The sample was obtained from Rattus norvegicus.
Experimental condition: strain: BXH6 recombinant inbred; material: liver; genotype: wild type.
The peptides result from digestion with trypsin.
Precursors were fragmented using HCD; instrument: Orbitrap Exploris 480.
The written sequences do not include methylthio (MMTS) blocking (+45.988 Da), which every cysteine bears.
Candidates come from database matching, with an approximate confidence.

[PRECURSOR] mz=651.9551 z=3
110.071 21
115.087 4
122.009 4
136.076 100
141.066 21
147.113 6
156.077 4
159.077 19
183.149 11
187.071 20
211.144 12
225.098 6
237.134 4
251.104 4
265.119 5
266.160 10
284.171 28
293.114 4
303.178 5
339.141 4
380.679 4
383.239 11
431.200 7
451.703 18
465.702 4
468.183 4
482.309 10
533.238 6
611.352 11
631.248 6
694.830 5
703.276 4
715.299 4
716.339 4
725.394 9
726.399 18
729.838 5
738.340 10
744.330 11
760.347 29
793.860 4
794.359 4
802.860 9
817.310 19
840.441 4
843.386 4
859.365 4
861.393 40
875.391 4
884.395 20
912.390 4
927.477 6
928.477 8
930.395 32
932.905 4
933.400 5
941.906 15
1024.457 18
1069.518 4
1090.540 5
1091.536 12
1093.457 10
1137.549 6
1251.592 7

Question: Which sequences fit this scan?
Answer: ADYESHNLYTCEVVHK
Confidence: secure

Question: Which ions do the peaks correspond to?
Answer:
- y1, 147.113
- y2, 284.171
- y3, 383.239
- y4, 482.309
- y5, 611.352
- y6, 760.347
- y6++, 380.679
- y7, 861.393
- y7++, 431.200
- y8, 1024.457
- y9, 1137.549
- y10, 1251.592
- y11++, 694.830
- y12++, 738.340
- y13++, 802.860
- y14++, 884.395
- y15++, 941.906
- b2, 187.071
- b6, 703.276
- b7, 817.310
- b8, 930.395
- b8++, 465.702
- b9, 1093.457
- y2-H2O, 266.160
- y7-H2O, 843.386
- y12-NH3++, 729.838
- y13-H2O++, 793.860
- y13-NH3++, 794.359
- y14-H2O++, 875.391
- y15-H2O++, 932.905
- y15-NH3++, 933.400
- b8-H2O, 912.390
- a2, 159.077
- internal SH, 225.098
- internal VH, 237.134
- internal YT, 265.119
- internal YE, 293.114
- internal SHN, 339.141
- internal ESHN, 468.183
- imm. H, 110.071
- imm. Y, 136.076

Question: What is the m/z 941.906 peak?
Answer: For m/z 941.906, the assignment is y15++: the last 15 residues (DYESHNLYTCEVVHK), charge 2+.

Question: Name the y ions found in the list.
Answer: y1, y2, y3, y4, y5, y6, y7, y8, y9, y10, y11, y12, y13, y14 and y15.

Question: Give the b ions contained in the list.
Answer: b2, b6, b7, b8 and b9.